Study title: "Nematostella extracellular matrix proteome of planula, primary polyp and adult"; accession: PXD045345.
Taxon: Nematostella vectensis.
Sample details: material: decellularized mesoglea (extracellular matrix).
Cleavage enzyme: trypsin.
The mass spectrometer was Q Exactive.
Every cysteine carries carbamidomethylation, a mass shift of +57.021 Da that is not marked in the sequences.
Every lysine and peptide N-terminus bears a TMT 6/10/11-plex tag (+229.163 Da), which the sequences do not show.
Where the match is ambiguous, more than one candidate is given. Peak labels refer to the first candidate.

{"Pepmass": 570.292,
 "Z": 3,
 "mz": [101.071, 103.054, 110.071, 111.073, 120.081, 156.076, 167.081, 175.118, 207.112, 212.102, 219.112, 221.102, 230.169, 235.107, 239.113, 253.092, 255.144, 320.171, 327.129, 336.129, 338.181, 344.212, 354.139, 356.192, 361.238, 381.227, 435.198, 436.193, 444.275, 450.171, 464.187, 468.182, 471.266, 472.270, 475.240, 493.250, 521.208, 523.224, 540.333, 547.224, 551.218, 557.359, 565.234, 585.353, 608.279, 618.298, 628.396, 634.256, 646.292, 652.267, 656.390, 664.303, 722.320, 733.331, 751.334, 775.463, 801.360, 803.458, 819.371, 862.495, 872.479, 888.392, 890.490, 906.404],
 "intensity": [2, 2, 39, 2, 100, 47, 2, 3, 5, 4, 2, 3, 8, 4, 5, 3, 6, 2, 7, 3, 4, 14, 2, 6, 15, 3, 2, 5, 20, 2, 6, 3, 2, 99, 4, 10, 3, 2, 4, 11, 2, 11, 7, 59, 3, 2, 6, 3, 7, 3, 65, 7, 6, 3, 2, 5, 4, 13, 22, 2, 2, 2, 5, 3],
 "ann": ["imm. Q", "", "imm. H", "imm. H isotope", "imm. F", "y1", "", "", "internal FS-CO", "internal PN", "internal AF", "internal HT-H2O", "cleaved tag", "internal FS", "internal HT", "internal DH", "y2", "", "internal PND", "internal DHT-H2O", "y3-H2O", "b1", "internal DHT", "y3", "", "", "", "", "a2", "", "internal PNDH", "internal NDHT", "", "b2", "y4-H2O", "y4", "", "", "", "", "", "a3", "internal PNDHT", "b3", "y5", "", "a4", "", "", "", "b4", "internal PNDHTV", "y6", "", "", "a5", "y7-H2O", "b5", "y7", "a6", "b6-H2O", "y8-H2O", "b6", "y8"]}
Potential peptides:
* NQLAFSPNDHTVH (99%)
PTMs: only the fixed ones; Intensity explained: 89%; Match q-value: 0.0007; Organism: Nematostella vectensis; Specificity: one end was not made by the enzyme